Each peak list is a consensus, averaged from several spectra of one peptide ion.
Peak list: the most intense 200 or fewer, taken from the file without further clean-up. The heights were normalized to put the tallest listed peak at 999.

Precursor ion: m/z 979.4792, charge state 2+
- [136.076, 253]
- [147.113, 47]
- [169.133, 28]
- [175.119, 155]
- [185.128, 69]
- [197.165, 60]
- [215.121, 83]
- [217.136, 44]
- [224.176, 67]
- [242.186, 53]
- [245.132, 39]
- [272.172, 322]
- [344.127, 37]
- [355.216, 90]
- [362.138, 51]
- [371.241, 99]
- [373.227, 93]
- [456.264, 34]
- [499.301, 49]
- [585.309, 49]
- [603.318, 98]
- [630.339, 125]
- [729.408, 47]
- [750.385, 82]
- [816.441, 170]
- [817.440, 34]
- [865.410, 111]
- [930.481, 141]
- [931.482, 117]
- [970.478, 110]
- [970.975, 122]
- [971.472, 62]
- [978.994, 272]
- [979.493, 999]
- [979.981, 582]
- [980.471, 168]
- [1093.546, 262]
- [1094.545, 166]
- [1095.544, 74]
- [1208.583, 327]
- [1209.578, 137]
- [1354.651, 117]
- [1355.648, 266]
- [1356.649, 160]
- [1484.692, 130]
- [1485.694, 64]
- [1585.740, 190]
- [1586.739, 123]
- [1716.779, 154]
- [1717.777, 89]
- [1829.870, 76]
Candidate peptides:
#1 KLMTEFN(+0.98)YNSVMQVPR	0.99
Chemical formula: C86H136N22O26S2
Calculated monoisotopic mass: 1956.9438 Da
Matched intensity: 91%
Backbone bonds with an ion: 15 of 15
Protein: Large ribosomal subunit protein uL5 (rplE, P62399)
Organism: Escherichia coli
Assignments:
imm. Y	136.08
y1	175.12
LM-28 internal	217.14
b2-18	224.18
b2	242.19
LM internal	245.13
y2	272.17
MTE-18 internal	344.13
b3-18	355.22
MTE internal	362.14
y3	371.24
b3	373.23
b4-18	456.26
y4	499.30
b5-18	585.31
b5	603.32
y5	630.34
y6	729.41
b6	750.39
y7	816.44
y7+i	817.44
b7	865.41
y8	930.48
y8+i	931.48
prec-18^2	970.48
prec-18^2+i	970.98
prec-18^2+2i	971.47
prec^2	979.49
prec^2+i	979.98
prec^2+2i	980.47
y9	1093.55
y9+i	1094.55
y9+2i	1095.54
y10	1208.58
y10+i	1209.58
y11	1355.65
y11+i	1356.65
y12	1484.69
y12+i	1485.69
y13	1585.74
y13+i	1586.74
y14	1716.78
y14+i	1717.78
y15	1829.87

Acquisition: The sample originates from Escherichia coli. Method used for fragmentation: HCD.